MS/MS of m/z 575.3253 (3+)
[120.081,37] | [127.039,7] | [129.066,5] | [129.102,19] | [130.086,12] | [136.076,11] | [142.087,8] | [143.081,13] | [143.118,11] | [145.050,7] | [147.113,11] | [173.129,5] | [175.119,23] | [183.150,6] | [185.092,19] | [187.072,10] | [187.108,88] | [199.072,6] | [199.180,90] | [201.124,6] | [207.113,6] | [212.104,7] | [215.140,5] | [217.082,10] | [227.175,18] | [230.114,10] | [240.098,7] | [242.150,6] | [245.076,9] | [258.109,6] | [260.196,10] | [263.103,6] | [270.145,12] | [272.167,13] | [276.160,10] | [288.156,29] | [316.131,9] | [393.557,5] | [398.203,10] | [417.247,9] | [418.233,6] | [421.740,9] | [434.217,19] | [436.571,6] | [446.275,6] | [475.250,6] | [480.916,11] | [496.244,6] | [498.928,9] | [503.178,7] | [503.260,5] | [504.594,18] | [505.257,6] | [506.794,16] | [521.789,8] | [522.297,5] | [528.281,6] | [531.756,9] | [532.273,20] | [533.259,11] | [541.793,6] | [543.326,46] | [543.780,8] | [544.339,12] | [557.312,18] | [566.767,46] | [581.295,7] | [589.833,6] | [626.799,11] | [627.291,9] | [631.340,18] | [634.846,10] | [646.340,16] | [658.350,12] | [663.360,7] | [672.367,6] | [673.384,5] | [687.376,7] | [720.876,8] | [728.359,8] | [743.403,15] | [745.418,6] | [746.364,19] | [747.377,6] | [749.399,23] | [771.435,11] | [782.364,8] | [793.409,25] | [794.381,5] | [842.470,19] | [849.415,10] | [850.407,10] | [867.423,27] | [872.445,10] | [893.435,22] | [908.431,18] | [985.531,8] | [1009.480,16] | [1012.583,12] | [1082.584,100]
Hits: {"LIGATK(cm)PLEAEPGTIR": "fair, 75%", "anything else": "speculative, 25%"}
Observed mass: 1722.954 Da
Explained peaks: {"1082.584": "y10", "199.180": "a2", "543.326": "y5", "175.119": "y1", "749.399": "y14 2+", "227.175": "b2", "631.340": "b12-NH3 2+", "743.403": "y7", "272.167": "y5 2+", "634.846": "y11 2+", "230.114": "GAT internal", "872.445": "y8", "985.531": "y9", "212.104": "GAT-H2O internal", "446.275": "y4", "672.367": "y6", "541.793": "y10 2+", "242.150": "IGA internal"}

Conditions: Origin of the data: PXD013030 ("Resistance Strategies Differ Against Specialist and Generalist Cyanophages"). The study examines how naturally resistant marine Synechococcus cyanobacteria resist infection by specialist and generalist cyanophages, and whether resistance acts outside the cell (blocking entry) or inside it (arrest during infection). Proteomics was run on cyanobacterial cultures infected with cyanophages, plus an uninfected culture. The sample: organism: Synechococcus; treatment: cyanophage infection. Digestion enzyme: trypsin. Acquisition: HCD on Q Exactive.